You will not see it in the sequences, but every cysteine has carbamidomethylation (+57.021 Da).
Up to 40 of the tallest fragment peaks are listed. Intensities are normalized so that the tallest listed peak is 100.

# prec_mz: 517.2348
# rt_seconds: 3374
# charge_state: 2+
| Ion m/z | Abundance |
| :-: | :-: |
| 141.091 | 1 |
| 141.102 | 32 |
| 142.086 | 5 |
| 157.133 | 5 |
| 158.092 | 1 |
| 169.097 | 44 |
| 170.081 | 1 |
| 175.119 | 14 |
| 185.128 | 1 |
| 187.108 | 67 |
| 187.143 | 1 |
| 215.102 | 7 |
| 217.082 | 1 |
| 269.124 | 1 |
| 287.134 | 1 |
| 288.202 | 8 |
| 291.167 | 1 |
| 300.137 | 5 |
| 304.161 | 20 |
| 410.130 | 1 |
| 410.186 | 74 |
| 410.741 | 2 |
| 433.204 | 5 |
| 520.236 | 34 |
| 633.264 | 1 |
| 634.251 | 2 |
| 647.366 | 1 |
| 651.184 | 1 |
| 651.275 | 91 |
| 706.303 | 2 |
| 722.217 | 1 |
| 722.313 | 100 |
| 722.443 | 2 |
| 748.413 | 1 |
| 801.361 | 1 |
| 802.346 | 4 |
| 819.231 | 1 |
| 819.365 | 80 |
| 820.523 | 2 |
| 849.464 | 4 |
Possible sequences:
1. DVPAMSEER: very strong
Backbone bonds with an ion: 7 of 8
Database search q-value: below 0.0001
Organism: Bdellovibrio bacteriovorus
Observed mass: 1032.455 Da
Peaks accounted for: 141.102 = int(PA-CO), 158.092 = y1-NH3, 169.097 = int(PA), 175.119 = y1, 187.108 = a2, 215.102 = b2, 217.082 = int(SE), 287.134 = y2-NH3, 300.137 = int(PAM), 304.161 = y2, 410.186 = y7++, 433.204 = y3, 520.236 = y4, 633.264 = y5-H2O, 634.251 = y5-NH3, 651.275 = y5, 722.313 = y6, 801.361 = y7-H2O, 802.346 = y7-NH3, 819.365 = y7

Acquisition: Sample details: organism: Bdellovibrio bacteriovorus; material: cells; extract: whole cell extract; method: Q Exactive, HCD, 120 min gradient. Protease: trypsin. Which fragmentation method? HCD.